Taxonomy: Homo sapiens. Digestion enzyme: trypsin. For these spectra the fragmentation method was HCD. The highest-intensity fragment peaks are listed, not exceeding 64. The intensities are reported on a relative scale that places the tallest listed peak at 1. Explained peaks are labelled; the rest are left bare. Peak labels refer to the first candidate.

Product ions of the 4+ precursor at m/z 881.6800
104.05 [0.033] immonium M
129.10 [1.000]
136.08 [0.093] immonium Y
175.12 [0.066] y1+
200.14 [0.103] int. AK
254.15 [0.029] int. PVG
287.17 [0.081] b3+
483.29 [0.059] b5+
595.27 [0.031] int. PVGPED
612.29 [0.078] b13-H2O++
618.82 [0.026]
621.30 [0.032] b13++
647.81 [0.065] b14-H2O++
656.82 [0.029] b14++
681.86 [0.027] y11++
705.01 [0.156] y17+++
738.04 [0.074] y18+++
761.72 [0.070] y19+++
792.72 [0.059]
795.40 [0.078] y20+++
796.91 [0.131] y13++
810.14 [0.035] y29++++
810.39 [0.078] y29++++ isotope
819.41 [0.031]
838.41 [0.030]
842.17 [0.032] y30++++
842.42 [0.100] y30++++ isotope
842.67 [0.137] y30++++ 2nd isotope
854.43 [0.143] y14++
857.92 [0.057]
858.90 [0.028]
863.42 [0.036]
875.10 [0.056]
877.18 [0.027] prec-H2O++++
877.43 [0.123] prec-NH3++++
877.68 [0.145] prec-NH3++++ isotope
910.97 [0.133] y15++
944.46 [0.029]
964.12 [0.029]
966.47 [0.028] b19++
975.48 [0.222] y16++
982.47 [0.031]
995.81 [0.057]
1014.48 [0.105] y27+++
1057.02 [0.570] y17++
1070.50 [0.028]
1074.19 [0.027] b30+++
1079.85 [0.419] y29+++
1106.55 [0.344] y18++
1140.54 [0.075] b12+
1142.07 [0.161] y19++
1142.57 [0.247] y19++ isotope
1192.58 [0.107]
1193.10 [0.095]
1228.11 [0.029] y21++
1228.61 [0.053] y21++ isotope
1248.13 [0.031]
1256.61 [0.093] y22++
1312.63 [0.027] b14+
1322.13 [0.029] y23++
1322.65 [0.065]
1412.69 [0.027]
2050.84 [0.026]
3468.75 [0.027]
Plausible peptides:
1. SAKPVGPEDMGATAVYELDTEKERDAQAIFER	0.99
Modified residues: none | Formula: C151H239N41O54S | Theoretical neutral mass: 3522.6937 Da | Precursor mass error: -0.8 ppm | Protein match: E3 ubiquitin-protein ligase RNF113A (RNF113A, O15541) | Protein's organism: Homo sapiens | Precursor neutral mass: 3522.691 Da